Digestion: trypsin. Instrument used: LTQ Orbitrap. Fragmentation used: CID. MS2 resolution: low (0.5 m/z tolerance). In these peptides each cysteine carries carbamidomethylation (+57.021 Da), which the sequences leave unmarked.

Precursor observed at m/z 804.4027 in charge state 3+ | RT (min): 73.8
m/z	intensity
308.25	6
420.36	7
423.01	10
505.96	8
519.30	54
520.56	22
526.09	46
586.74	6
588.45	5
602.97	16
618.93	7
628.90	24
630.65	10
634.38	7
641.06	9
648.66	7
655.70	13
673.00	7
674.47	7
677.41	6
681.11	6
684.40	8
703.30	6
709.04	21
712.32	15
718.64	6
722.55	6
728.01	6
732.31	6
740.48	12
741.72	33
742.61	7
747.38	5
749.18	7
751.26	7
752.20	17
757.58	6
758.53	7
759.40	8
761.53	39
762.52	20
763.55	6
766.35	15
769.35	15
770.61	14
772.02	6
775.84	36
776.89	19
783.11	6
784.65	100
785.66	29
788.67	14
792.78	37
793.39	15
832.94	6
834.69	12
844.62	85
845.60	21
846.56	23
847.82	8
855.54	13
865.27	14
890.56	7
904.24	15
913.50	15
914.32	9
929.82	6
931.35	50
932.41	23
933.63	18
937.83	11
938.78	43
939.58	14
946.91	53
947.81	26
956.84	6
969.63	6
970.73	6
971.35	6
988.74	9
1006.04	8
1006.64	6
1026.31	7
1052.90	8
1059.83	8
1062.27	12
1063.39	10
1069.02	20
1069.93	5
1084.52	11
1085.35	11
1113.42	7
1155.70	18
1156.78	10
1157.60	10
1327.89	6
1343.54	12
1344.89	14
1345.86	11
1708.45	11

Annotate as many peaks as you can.
420.36  y4
519.30  y5
634.38  y6
747.38  y7
844.62  y8
423.01  y8^2+
931.35  y9
628.90  y12^2+
1327.89  y13
855.54  y16^2+
1006.04  y19^2+
709.04  y20^3+
1084.52  b10
1155.70  b11
784.65  b15^2+
832.94  b16^2+
946.91  b18^2+
1062.27  b20^2+
846.56  y16-18^2+
904.24  y17-18^2+
684.40  b7-18
674.47  a7
775.84  b15-18^2+ or b15-17^2+
845.60  y8 isotope
932.41  y9 isotope
1156.78  b11 isotope

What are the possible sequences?
ASELGEDRILAGMHSPLDVMGGR, confident